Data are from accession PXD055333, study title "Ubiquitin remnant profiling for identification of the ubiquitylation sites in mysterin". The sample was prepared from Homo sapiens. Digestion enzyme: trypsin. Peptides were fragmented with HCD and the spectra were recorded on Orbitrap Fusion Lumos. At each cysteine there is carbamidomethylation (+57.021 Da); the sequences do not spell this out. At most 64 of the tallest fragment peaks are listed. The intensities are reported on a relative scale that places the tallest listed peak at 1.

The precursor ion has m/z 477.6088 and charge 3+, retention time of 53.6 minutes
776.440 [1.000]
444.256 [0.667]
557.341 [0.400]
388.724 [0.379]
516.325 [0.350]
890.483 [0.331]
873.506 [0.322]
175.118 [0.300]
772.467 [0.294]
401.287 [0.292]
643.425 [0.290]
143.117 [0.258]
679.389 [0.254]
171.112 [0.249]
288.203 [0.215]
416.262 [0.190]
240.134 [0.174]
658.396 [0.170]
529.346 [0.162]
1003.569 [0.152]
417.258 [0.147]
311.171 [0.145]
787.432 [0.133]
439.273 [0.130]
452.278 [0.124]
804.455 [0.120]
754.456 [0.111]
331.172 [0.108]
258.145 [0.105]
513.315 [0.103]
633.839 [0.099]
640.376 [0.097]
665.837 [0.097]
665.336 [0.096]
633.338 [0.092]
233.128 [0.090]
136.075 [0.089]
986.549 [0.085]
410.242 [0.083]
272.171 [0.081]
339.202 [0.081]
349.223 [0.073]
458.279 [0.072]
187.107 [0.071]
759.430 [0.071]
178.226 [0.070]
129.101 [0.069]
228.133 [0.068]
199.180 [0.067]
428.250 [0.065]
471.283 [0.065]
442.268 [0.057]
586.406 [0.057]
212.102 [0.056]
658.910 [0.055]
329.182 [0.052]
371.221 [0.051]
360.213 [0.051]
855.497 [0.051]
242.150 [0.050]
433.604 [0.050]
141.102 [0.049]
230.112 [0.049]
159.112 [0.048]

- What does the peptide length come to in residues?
  Number of residues: 12.

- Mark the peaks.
  y1	175.118
y2	417.258
y3	516.325
y4	679.389
y5	776.440
y5^2+	388.724
y6	890.483
y7	1003.569
b2	171.112
b3	242.150
b4	329.182
b5	428.250
y7-NH3	986.549
b4-H2O	311.171
b5-H2O	410.242
a2	143.117
internal SV-CO	159.112
internal SV	187.107
internal NP	212.102
internal LN	228.133
internal AAS	230.112
internal ASV-H2O	240.134
internal ASV	258.145
Imm-Y	136.075

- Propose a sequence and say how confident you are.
  1) VAASVLNPYVK(+114.04)R	0.99

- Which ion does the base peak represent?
  The peak at m/z 776.440 is assigned to y5, which represents the last 5 residues (PYVKR), charge 1+.

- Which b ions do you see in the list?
  b2, b3, b4 and b5.

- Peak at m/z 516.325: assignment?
  The m/z 516.325 peak is y3, meaning the last 3 residues (VKR), charge 1+.